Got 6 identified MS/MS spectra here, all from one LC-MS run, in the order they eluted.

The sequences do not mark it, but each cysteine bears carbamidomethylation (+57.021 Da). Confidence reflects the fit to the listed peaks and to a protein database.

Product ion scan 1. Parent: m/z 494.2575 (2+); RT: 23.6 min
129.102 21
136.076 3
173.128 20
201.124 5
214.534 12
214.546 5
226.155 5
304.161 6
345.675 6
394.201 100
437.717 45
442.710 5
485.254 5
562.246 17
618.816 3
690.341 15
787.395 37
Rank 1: ISPKEEER, 99%
Chemical formula: C41H70N12O16; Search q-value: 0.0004; Neutral mass: 986.500 Da
Fragment ions:
a2 173.13
b2 201.12
PK internal 226.16
y2 304.16
y5^2 345.68
y6^2 394.20
y7^2 437.72
precursor-H2O^2 485.25
y4 562.25
y5 690.34
y6 787.40

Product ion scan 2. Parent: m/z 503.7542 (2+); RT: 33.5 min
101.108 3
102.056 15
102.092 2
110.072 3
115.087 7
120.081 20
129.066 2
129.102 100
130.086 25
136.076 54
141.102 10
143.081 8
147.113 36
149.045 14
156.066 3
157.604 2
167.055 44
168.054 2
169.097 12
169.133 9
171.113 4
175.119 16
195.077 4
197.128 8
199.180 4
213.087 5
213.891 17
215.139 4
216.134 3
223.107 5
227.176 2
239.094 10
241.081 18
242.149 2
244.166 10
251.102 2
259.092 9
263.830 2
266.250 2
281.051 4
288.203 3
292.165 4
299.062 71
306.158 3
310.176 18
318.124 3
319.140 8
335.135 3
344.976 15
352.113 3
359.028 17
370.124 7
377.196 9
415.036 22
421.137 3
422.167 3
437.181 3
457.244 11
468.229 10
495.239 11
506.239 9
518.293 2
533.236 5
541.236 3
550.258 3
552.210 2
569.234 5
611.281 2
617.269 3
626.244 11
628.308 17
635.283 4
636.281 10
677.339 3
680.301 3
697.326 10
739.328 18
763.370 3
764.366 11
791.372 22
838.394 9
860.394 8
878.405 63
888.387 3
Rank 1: KSYGNFYK, 99%
Chemical formula: C48H67N11O13; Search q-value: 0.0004; Neutral mass: 1005.494 Da
Fragment ions:
a1 101.11
imm(F) 120.08
y1-H2O 129.10
y1-NH3 130.09
imm(Y) 136.08
y1 147.11
b2 216.13
y2-H2O 292.17
y2 310.18
GNF internal 319.14
YGN internal 335.14
SYGN internal 422.17
y3 457.24
precursor-NH3^2 495.24
b5-NH3 533.24
b5 550.26
y5-NH3 611.28
y5 628.31
b6-NH3 680.30
b6 697.33
y6 791.37
b7 860.39
y7 878.41

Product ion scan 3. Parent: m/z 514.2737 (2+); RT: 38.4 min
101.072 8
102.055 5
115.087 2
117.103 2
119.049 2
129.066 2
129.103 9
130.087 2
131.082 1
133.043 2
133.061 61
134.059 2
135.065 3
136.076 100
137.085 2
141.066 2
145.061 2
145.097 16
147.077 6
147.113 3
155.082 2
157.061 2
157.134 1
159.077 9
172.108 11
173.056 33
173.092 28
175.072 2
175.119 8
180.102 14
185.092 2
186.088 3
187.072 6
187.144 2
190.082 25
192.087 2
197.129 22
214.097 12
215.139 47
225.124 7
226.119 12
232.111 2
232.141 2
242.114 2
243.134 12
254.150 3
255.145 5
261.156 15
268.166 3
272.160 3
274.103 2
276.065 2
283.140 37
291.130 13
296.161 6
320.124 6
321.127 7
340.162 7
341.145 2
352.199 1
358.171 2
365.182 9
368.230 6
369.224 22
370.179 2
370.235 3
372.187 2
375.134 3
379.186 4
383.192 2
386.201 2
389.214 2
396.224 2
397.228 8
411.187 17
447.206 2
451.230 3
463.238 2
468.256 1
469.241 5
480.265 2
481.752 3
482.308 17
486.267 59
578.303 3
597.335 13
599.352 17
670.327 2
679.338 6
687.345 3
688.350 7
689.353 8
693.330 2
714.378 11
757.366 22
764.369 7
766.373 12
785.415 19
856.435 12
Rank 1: ELADLPQNK, 99%
Chemical formula: C44H74N12O16; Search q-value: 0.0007; Neutral mass: 1026.533 Da
Fragment ions:
imm(Q) 101.07
a1 102.06
y1-H2O 129.10
y1-NH3 130.09
y1 147.11
a2 215.14
b2-H2O 225.12
b2 243.13
y2 261.16
b3-H2O 296.16
PQN internal 340.16
y3-NH3 372.19
y3 389.21
b4-H2O 411.19
y4-H2O 468.26
y4-NH3 469.24
y4 486.27
y5 599.35
y6 714.38
y7 785.42
Probable second peptide in the scan: TAVCDIPPR (2+), giving b2 173.09, y1 175.12, b3 272.16, y3 369.22, y4 482.31, y5 597.34, y6 757.37, y7 856.44

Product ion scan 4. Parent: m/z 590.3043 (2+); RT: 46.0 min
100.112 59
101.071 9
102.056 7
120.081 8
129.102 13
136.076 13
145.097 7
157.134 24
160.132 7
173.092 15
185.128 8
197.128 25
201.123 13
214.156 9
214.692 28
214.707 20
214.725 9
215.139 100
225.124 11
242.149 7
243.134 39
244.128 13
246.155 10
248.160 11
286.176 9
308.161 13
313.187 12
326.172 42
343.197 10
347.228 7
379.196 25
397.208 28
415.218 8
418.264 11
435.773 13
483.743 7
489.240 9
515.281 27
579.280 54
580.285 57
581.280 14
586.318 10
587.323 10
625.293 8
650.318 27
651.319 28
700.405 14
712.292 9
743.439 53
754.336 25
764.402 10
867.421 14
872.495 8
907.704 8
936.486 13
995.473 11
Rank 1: AIQLEYSEAR, 90%
Chemical formula: C51H82N14O18; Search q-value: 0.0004; Neutral mass: 1178.594 Da
Fragment ions:
imm(Q) 101.07
imm(E) 102.06
imm(Y) 136.08
a2 157.13
b2 185.13
y2 246.16
b3 313.19
y8-H2O^2 489.24
y5 625.29
y6 754.34
y7 867.42
y8 995.47

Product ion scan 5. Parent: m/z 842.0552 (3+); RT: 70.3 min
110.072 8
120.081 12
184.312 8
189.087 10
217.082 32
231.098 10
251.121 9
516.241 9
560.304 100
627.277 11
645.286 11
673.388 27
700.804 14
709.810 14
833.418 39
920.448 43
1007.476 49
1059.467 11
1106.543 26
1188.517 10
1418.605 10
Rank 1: SESTFEHQLETEVSSCLPGTSAK, 90%
Chemical formula: C105H166N28O42S; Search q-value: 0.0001; Neutral mass: 2523.144 Da
Fragment ions:
imm(H) 110.07
imm(F) 120.08
a2 189.09
b2 217.08
ET internal 231.10
y6 560.30
b11^2 645.29
y7 673.39
b12-H2O^2 700.80
b12^2 709.81
y8 833.42
y9 920.45
y10 1007.48
b9 1059.47
y11 1106.54
b10 1188.52
b12 1418.61

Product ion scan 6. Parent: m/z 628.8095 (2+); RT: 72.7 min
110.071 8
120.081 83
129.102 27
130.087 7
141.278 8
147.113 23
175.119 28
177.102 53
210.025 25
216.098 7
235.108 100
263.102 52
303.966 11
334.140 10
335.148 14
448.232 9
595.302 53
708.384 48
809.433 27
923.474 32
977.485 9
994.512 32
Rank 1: DFANTLFICR, 99%
Chemical formula: C56H85N15O16S; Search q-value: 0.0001; Neutral mass: 1255.604 Da
Fragment ions:
imm(F) 120.08
y1 175.12
NT internal 216.10
a2 235.11
b2 263.10
b3 334.14
y2 335.15
y3 448.23
y4 595.30
y5 708.38
y6 809.43
y7 923.47
y8-NH3 977.49
y8 994.51

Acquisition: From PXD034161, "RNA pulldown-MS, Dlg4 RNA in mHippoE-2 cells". Sample source (organism): Mus musculus. The sample: strain: mHippoE-2; material: hippocampal cell line lysate; extract: RNA pulldown, streptavidin-agarose, biotin elution. Proteins were subjected to digestion with trypsin. The experiment used Q Exactive HF as its mass spectrometer.